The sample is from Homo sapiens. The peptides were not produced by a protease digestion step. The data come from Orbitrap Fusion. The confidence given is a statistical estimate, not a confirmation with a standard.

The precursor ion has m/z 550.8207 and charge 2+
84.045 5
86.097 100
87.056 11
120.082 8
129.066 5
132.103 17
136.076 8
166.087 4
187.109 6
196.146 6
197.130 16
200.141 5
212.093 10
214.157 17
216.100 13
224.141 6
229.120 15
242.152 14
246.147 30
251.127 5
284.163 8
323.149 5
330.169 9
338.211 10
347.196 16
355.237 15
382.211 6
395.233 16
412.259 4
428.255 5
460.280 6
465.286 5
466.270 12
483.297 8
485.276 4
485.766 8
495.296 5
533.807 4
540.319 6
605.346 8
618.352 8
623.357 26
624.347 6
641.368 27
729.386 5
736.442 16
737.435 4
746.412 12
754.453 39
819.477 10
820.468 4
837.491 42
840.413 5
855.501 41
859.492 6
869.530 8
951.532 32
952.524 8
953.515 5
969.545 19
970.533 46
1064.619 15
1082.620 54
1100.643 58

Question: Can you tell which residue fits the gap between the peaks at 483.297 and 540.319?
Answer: The match is glycine (G): gap 57.022, residue mass 57.021.

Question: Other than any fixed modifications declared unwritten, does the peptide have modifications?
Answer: Modifications to report: none.

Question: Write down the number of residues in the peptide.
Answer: A total of 11 residues.

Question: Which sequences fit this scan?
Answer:
1) QLLGAGTLTNL (0.99)

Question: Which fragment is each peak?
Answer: Imm-Q-NH3 at 84.045 | Imm-L/I at 86.097 | Imm-N at 87.056 | internal GA at 129.066 | y1 at 132.103 | a2 at 214.157 | internal TN at 216.100 | b2-H2O at 224.141 | y2-NH3 at 229.120 | b2 at 242.152 | y2 at 246.147 | y3-NH3 at 330.169 | b3-NH3 at 338.211 | y3 at 347.196 | b3 at 355.237 | b4-NH3 at 395.233 | b4 at 412.259 | y4 at 460.280 | b5-H2O at 465.286 | b5-NH3 at 466.270 | b5 at 483.297 | b6 at 540.319 | y6 at 618.352 | b7-H2O at 623.357 | b7-NH3 at 624.347 | b7 at 641.368 | y8-NH3 at 729.386 | b8-H2O at 736.442 | y8 at 746.412 | b8 at 754.453 | b9-H2O at 837.491 | b9 at 855.501 | y9 at 859.492 | b10-H2O at 951.532 | b10-NH3 at 952.524 | b10 at 969.545 | parent at 1100.643

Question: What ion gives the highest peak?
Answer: m/z 86.097 represents Imm-L/I, namely the immonium ion of leucine or isoleucine.

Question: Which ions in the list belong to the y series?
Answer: y1, y2, y3, y4, y6, y8 and y9.